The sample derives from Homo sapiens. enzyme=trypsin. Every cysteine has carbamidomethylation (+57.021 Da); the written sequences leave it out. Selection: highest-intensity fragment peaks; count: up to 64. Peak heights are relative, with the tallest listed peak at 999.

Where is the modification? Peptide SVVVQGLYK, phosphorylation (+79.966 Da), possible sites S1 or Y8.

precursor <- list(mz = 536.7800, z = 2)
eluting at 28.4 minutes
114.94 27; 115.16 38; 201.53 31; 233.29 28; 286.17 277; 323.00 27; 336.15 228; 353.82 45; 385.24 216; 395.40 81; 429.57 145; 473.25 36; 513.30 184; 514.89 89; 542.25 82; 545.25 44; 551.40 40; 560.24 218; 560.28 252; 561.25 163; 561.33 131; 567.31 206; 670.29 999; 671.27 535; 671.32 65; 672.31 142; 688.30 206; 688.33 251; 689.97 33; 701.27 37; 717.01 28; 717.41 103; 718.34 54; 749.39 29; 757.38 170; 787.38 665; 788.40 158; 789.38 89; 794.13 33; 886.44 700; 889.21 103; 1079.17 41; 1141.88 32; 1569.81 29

Checked against b3 at 286.17, y6 at 787.38 and y7 at 886.44: Y8 fits, no fit for S1. SVVVQGLY(+79.97)K, with Y8 as the site.

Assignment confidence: strong
Explained peaks:
  886.44 y7
  787.38 y6
  671.27 y5-NH3
  286.17 b3
  560.24 y4
  385.24 b4
  688.30 y5
  513.30 b5